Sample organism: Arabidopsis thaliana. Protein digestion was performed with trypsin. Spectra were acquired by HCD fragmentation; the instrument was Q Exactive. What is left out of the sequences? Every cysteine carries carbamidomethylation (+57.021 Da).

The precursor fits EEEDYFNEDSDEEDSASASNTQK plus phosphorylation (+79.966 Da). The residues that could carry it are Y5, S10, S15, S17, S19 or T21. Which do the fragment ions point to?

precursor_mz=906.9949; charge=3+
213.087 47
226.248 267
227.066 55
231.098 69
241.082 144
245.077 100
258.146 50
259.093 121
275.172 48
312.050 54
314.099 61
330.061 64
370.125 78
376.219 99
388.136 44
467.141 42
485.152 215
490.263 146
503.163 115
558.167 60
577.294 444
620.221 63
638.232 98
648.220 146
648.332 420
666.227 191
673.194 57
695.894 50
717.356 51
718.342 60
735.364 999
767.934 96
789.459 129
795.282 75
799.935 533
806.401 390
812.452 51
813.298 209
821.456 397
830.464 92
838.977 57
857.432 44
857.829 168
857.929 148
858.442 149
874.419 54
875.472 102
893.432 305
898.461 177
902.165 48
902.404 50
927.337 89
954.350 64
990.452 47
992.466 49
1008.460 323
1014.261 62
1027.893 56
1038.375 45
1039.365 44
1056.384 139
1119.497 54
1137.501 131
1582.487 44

The ions b5 at 666.227, b6 at 813.298 and b8 at 1056.384 fit S10 and not Y5. Looking at y9 at 893.432, y10 at 1008.460 and y11 at 1137.501, the match is with S10, not with S15. y7 at 735.364, y8 at 806.401 and y10 at 1008.460 will fit S10 but will not fit S17. Localized to S10: EEEDYFNEDS[Phospho]DEEDSASASNTQK.

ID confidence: near certain, 99%
Peak labels: 275.172 -> y2 +QK, 376.219 -> y3 +T, 490.263 -> y4 +N, 577.294 -> y5 +S, 648.332 -> y6 +A, 735.364 -> y7 +S, 806.401 -> y8 +A, 893.432 -> y9 +S, 1008.460 -> y10 +D, 1137.501 -> y11 +E, 259.093 -> b2 +EE, 388.136 -> b3 +E, 503.163 -> b4 +D, 666.227 -> b5 +Y, 813.298 -> b6 +F, 927.337 -> b7 +N, 1056.384 -> b8 +E, 1582.487 -> b12, 258.146 -> y2-NH3, 717.356 -> y7-H2O, 718.342 -> y7-NH3, 990.452 -> y10-H2O, 1119.497 -> y11-H2O, 241.082 -> b2-H2O, 370.125 -> b3-H2O, 485.152 -> b4-H2O, 648.220 -> b5-H2O, 795.282 -> b6-H2O, 1038.375 -> b8-H2O, 231.098 -> a2, 638.232 -> a5, 227.066 -> int. ED-H2O, 245.077 -> int. ED